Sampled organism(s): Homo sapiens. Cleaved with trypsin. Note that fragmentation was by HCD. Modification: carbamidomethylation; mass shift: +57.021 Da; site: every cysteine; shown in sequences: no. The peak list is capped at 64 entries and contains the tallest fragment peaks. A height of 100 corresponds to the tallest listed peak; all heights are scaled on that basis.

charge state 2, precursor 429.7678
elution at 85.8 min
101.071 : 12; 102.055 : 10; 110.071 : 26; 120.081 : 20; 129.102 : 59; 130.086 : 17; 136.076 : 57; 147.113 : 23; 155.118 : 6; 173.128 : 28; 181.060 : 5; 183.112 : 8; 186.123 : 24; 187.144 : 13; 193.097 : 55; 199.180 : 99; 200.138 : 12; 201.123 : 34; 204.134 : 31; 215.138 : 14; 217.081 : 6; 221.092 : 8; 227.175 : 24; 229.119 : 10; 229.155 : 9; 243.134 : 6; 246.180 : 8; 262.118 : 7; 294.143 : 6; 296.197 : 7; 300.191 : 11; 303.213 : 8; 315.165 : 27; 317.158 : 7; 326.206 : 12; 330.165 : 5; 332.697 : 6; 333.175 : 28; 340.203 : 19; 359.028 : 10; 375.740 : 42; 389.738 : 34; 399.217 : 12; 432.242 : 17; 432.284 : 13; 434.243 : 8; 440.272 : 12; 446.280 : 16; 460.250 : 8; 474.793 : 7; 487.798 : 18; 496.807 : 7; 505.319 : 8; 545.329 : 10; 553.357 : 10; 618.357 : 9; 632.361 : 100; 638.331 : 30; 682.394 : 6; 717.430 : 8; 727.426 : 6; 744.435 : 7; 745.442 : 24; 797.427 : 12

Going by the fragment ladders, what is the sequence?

Neutral precursor mass: 857.521 Da, from m/z 429.7678 at charge 2+.

The y ladder begins at 19.018 (water plus a proton) and is read from the C-terminus:
y1 147.113: +128.095 = K
y2 204.134: +57.021 = G
y3 333.175: +129.041 = E
y4 432.242: +99.067 = V
y5 545.329: +113.087 = L/I
y6 632.361: +87.032 = S
y7 745.442: +113.081 = L/I
From the final y ion to the full peptide (MH+): 113.09 = L/I

The spectrum is assigned to LLSLVEGK, calculated mass 857.522 Da. These steps cannot tell L from I.

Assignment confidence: 99%
Annotation: 632.36 = y6, 199.18 = a2, 129.10 = y1-H2O, 204.13 = y2, 333.18 = y3, 315.17 = y3-H2O, 186.12 = y2-H2O, 227.18 = b2, 745.44 = y7, 147.11 = y1, 432.24 = y4, 130.09 = y1-NH3, 300.19 = SLV internal, 102.06 = E immonium, 545.33 = y5, 296.20 = b3-H2O, 727.43 = y7-H2O